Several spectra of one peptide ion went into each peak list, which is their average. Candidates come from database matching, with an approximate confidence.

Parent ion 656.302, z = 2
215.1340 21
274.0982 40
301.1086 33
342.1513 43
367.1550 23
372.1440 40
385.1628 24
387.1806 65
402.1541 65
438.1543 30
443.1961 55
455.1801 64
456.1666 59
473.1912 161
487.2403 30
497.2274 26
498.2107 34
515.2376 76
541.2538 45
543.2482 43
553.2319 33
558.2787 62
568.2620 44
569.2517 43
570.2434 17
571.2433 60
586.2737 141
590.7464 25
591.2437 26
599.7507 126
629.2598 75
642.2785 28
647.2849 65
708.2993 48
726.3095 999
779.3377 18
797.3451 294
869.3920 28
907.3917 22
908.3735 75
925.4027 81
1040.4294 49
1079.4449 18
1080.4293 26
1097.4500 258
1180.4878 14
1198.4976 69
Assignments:
* 215.13 = b2
* 274.10 = int(TGD)
* 301.11 = int(GDQ)
* 342.15 = y2
* 372.14 = int(GDQA)
* 385.16 = int(PGET)
* 387.18 = b4
* 402.15 = int(TGDQ)
* 443.20 = y3
* 487.24 = a5
* 497.23 = b5-H2O
* 498.21 = b5-NH3
* 515.24 = b5
* 558.28 = a6
* 568.26 = b6-H2O
* 569.25 = b6-NH3
* 571.24 = int(PGETW)
* 586.27 = b6
* 590.75 = y11-H2O^2
* 591.24 = y11-NH3^2
* 599.75 = y11^2
* 629.26 = y5
* 647.28 = precursor-H2O^2
* 708.30 = y6-H2O
* 726.31 = y6
* 779.34 = y7-H2O
* 797.35 = y7
* 869.39 = b9
* 907.39 = y8-H2O
* 908.37 = y8-NH3
* 925.40 = y8
* 1040.43 = y9
* 1079.44 = y10-H2O
* 1080.43 = y10-NH3
* 1097.45 = y10
* 1180.49 = y11-H2O
* 1198.50 = y11
Match: ITGDQAPGETWH (confidence 0.99)
PTMs: none
Share of listed intensity explained: 87%
Cleavages seen: 9 of 11

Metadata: The biological source of the sample is Zea mays. Fragmentation mode: CID.